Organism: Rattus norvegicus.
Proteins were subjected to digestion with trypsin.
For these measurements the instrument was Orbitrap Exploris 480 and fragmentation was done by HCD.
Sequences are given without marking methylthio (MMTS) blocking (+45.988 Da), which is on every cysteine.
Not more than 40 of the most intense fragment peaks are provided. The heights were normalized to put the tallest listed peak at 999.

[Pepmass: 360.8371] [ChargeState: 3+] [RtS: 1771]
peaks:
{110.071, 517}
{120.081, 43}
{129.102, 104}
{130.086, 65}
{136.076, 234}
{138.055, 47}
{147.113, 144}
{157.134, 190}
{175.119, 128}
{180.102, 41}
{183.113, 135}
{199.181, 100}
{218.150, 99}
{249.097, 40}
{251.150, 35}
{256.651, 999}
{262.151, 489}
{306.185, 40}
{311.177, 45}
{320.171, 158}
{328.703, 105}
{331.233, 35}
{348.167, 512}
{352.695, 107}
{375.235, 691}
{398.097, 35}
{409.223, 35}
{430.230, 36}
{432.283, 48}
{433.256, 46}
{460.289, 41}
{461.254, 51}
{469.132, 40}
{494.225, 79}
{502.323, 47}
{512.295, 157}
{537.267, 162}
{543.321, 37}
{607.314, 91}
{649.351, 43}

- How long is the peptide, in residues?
  The peptide has 9 residues.

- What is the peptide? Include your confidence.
  QHCAYTIAK
Estimated confidence: 99%

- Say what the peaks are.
  - 110.071: imm H
- 129.102: y1-H2O+
- 130.086: y1-NH3+
- 136.076: imm Y
- 147.113: y1+
- 218.150: y2+
- 249.097: b2-NH3+
- 331.233: y3+
- 398.097: b3-NH3+
- 432.283: y4+
- 469.132: b4-NH3+
- 649.351: y6-NH3+

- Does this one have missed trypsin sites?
  Count: 0.

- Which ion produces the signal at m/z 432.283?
  m/z: 432.283 | Ion: y4+ | Description: the last 4 residues (TIAK), charge 1+

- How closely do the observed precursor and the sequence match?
  Taking 360.8370 as the calculated m/z, the error equals +0.2 ppm.

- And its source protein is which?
  Hydroxysteroid dehydrogenase-like protein 2 (Hsdl2, Q4V8F9), residues 164 to 172; the same sequence is also encoded elsewhere (other genes: 1).